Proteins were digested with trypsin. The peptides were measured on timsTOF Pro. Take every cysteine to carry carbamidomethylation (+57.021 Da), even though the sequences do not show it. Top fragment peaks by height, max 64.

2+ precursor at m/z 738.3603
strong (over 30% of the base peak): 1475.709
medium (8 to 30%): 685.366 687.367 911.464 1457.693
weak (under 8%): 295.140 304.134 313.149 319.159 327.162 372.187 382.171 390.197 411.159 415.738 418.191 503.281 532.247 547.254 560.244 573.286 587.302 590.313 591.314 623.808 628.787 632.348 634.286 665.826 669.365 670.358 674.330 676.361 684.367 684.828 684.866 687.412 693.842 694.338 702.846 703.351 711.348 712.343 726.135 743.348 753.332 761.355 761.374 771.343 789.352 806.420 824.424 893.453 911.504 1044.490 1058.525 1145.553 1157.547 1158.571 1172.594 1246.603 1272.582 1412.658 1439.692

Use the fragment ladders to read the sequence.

The precursor ion (m/z 738.3603, charge 2+) has a neutral mass of 1474.706 Da.

Beginning at water plus a proton (19.018), read the y ions from the C-terminus:
y 319.159: +300.141 = a gap that could be H + Y, or N + W
y 390.197: +71.038 = A
y 503.281: +113.084 = L/I
y 590.313: +87.032 = S
y 687.367: +97.054 = P
y 824.424: +137.057 = H
y 911.464: +87.040 = S
y 1058.525: +147.061 = F
y 1145.553: +87.028 = S
y 1246.603: +101.050 = T
Beyond the last y ion, up to the whole peptide (MH+): 229.11 = a gap that could be Q + T

In the b series, reading runs from the N-terminus and begins at a proton (1.007):
b 418.191: +417.184 = a stretch of undetermined residues
b 789.352: +371.161 = a stretch of undetermined residues
b 1157.547: +368.195 = a stretch of undetermined residues
b 1272.582: +115.035 = D
From the final b ion to the full peptide (MH+, water subtracted): 185.12 = a gap that could be G + K

So far the sequence reads {229.11}TSFSHPSLAD{185.12}, with masses in place of the unread parts. Mass does not tell L from I, so L stands for either.

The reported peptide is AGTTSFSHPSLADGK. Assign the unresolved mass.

229.11 = AGT (calculated 229.106)
185.12 = GK (calculated 185.116)
Peptide mass: 1474.705 Da (calculated).

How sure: 0.99
Fragment matches: [(319.16, "y3"), (390.20, "y4"), (503.28, "y5"), (590.31, "y6"), (687.37, "y7"), (824.42, "y8"), (911.46, "y9"), (1058.53, "y10"), (1145.55, "y11"), (573.29, "y11^2"), (1246.60, "y12"), (623.81, "y12^2"), (674.33, "y13^2"), (702.85, "y14^2"), (418.19, "b5"), (789.35, "b8"), (1157.55, "b12"), (1272.58, "b13"), (372.19, "y4-H2O"), (806.42, "y8-H2O"), (893.45, "y9-H2O"), (313.15, "b4-H2O"), (547.25, "b6-H2O"), (634.29, "b7-H2O"), (771.34, "b8-H2O"), (761.36, "a8"), (1475.71, "precursor")]